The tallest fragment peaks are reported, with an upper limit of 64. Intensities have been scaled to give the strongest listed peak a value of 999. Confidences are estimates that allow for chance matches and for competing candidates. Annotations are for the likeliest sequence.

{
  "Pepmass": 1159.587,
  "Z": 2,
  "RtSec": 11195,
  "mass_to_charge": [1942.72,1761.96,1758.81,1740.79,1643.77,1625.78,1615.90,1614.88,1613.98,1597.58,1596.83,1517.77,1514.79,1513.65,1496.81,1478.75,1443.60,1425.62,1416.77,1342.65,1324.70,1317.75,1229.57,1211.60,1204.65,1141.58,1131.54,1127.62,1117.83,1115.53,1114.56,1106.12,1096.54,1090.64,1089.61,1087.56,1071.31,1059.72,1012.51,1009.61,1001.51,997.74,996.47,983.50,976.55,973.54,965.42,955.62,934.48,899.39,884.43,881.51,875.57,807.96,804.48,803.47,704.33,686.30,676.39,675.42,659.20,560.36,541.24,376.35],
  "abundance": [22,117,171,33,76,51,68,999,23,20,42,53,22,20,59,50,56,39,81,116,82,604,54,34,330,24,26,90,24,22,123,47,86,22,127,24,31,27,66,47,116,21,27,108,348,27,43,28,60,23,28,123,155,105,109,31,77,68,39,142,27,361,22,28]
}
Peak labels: 376.35 (y1), 560.36 (y3), 675.42 (y4), 804.48 (y5), 875.57 (y6), 976.55 (y7), 1089.61 (y8), 1204.65 (y9), 1317.75 (y10), 1416.77 (y11), 1517.77 (y12), 1614.88 (y13), 807.96 (y13(2+)), 1761.96 (y14), 881.51 (y14(2+)), 996.47 (y16(2+)), 704.33 (b5), 1001.51 (b8), 1114.56 (b9), 1229.57 (b10), 1342.65 (b11), 1443.60 (b12), 1514.79 (b13), 1643.77 (b14), 1758.81 (b15), 1596.83 (y13-H2O), 686.30 (b5-H2O), 884.43 (b7-H2O), 983.50 (b8-H2O), 1096.54 (b9-H2O), 1211.60 (b10-H2O), 1324.70 (b11-H2O), 1425.62 (b12-H2O), 1496.81 (b13-H2O), 1625.78 (b14-H2O), 1740.79 (b15-H2O), 973.54 (a8), 1090.64 (y8 13C), 1115.53 (b9 13C), 1615.90 (y13 13C)
Assignment: YYTEFPTVLDITAEDPSK[TMT6plex] (99%)
Monoisotopic mass: 2317.1569 Da
Measured neutral mass: 2317.159 Da
Residues the ladder does not order: T3-E4, P16-S17

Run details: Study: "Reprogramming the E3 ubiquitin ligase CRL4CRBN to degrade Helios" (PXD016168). The origin of the sample is Homo sapiens. Sample conditions: run type: fraction series; strain: Jurkat; material: cells; health: T-cell acute lymphoblastic leukemia cell line; time: 4 hours; tmt channels: vehicle (DMSO) x3, ALV1 1 µM, ALV2 1 µM; fraction: 7. The protein sample was treated with trypsin for digestion. Instrument used: Orbitrap Fusion Lumos. Fragmentation used: CID. Fragments were measured at unit resolution, so match them within 0.5 m/z.